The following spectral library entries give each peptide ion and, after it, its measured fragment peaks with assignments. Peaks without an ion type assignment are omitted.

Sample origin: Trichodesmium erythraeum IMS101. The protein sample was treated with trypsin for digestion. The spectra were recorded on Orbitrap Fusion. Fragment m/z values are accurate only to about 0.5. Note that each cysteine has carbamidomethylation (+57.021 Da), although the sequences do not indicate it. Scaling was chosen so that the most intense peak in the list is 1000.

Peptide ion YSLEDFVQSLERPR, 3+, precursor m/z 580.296
mz=788.8 | i=1000 | ann=y13 2+ / mz=745.3 | i=873 | ann=y12 2+ / mz=566.8 | i=791 | ann=y9 2+ / mz=136.1 | i=769 | ann=imm(Y) /
mz=624.3 | i=556 | ann=y10 2+ / mz=688.8 | i=555 | ann=y11 2+ / mz=223.1 | i=319 | ann=a2 / mz=272.1 | i=199 | ann=y2 /
mz=428.2 | i=199 | ann=y3 / mz=251.1 | i=175 | ann=b2 / mz=740.4 | i=161 | ann=y6-NH3 / mz=175.1 | i=147 | ann=y1 /
mz=670.4 | i=133 | ann=y5 / mz=233.1 | i=120 | ann=b2-H2O / mz=757.4 | i=108 | ann=y6 / mz=443.2 | i=108 | ann=y7 2+ /
mz=540.3 | i=101 | ann=y4-NH3
Assignment confidence: 99%